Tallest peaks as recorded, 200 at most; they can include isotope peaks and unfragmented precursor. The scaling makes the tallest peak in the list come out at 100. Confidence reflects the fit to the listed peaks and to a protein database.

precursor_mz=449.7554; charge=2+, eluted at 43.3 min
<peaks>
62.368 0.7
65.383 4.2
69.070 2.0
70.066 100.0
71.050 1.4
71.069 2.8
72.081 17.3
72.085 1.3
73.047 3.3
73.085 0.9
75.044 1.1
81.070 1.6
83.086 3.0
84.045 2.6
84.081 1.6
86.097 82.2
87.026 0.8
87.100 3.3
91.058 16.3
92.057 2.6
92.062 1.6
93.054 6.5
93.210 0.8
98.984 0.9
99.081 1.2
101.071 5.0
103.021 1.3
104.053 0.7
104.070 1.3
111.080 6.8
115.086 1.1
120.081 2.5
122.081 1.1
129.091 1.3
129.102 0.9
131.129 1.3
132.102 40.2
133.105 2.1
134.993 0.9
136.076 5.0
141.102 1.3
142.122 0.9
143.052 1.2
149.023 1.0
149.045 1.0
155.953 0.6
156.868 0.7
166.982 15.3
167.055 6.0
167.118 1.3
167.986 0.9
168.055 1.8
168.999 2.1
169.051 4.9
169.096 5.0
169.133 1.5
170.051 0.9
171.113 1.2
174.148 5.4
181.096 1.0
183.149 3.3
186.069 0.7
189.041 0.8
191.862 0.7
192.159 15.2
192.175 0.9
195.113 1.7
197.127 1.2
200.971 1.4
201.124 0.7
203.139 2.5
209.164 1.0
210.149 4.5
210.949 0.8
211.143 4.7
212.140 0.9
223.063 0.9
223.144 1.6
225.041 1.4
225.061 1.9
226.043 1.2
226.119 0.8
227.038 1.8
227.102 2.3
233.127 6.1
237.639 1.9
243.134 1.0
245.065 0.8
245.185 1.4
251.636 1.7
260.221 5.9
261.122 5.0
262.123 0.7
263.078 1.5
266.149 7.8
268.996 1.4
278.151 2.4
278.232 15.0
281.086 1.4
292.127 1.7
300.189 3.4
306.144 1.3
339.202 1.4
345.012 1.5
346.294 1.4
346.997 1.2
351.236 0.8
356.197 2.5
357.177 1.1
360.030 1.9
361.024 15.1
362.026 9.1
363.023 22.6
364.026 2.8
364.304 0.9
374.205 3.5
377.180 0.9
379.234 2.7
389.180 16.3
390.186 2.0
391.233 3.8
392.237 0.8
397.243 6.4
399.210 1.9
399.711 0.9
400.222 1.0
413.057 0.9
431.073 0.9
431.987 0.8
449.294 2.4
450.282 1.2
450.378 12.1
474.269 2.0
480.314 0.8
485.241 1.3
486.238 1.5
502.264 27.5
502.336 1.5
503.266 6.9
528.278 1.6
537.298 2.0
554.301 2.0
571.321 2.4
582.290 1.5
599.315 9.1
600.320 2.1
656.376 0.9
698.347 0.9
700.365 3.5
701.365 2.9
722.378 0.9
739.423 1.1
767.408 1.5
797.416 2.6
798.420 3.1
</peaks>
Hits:
#1 LPYQPPAL, high
Molecular formula: C44H67N9O11
Calculated monoisotopic mass: 897.4960 Da
Mass error: +0.3 ppm
Share of listed intensity explained: 54%
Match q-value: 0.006
Protein: snRNA-activating protein complex subunit 4 (SNAPC4, Q5SXM2)
Order not fixed by the main ion series: L1-P2
Interpreted peaks: [(70.07, "P immonium"), (71.07, "P immonium isotope"), (84.05, "Q-NH3 immonium"), (86.10, "L/I immonium"), (87.10, "L/I immonium isotope"), (101.07, "Q immonium"), (132.10, "y1"), (133.11, "y1 isotope"), (136.08, "Y immonium"), (141.10, "int PA-CO"), (167.12, "int PP-CO"), (169.10, "int PA"), (183.15, "a2"), (195.11, "int PP"), (203.14, "y2"), (211.14, "b2"), (226.12, "int QP"), (233.13, "int PY-CO"), (261.12, "int PY"), (262.12, "int PY isotope"), (266.15, "int PPA"), (292.13, "int YQ"), (300.19, "y3"), (356.20, "b3-H2O"), (374.21, "b3"), (379.23, "y4-H2O"), (389.18, "int PYQ"), (390.19, "int PYQ isotope"), (397.24, "y4"), (474.27, "a4"), (485.24, "b4-NH3"), (502.26, "b4"), (503.27, "b4 isotope"), (571.32, "a5"), (582.29, "b5-NH3"), (599.32, "b5"), (600.32, "b5 isotope"), (767.41, "b7")]

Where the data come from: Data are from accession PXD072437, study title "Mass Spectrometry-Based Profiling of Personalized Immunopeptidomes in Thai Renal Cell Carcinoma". The sample was sourced from Homo sapiens. Sample conditions: material: kidney tumour tissue; clinical group: renal cell carcinoma; extract: HLA class I immunopeptides (W6/32 immunoprecipitation); fraction: 4. The peptides under study were measured in the absence of a protease digestion step. The measurements were made on Q Exactive HF.